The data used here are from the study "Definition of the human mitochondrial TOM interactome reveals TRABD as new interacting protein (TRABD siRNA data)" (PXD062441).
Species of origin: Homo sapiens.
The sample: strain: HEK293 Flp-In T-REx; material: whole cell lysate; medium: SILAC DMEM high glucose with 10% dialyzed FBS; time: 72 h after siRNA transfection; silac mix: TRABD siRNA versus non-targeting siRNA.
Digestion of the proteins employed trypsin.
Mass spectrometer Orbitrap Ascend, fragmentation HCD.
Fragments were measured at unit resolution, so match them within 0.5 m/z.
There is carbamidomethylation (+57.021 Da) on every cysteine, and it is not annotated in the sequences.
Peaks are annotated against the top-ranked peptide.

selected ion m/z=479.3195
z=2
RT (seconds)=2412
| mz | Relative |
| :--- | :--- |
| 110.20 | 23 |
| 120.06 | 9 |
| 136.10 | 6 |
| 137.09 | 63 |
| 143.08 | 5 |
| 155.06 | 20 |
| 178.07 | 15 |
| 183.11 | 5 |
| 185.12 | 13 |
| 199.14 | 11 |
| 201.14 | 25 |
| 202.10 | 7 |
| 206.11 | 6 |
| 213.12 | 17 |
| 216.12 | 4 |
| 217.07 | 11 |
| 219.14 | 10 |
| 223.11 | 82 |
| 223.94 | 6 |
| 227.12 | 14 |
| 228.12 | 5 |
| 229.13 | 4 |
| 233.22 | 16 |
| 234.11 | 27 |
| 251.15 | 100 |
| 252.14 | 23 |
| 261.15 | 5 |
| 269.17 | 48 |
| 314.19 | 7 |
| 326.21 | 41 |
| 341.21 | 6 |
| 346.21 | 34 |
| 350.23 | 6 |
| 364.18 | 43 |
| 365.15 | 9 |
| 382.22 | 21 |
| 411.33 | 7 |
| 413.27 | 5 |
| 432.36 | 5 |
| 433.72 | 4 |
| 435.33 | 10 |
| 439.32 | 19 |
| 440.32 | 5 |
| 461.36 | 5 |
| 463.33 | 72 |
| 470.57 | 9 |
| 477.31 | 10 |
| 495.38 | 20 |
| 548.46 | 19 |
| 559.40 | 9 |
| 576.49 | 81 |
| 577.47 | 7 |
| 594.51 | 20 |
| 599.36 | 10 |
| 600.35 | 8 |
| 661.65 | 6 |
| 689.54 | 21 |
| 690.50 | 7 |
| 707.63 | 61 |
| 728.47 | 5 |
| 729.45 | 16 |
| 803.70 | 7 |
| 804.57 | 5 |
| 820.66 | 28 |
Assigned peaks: b2 = 251.15, a2 = 223.11, b5 = 576.49, b4 = 463.33, y1-H2O = 137.09, y6 = 707.63, y2 = 269.17, b3 = 364.18, b3-H2O = 346.21, y7 = 820.66, b6 = 689.54, y3 = 382.22, y1 = 155.06, y5 = 594.51, y4 = 495.38, b2-H2O = 233.22, precursor-H2O²⁺ = 470.57, b3+i = 365.15
Shortlist:
1. HLIVLINK[+8.0142] (confident)
Modifications: a heavy SILAC label on K8
Monoisotopic mass: 956.6262 Da
Intensity explained: 61%
Cleavages seen: 7 of 7
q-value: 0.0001
Neutral mass: 956.624 Da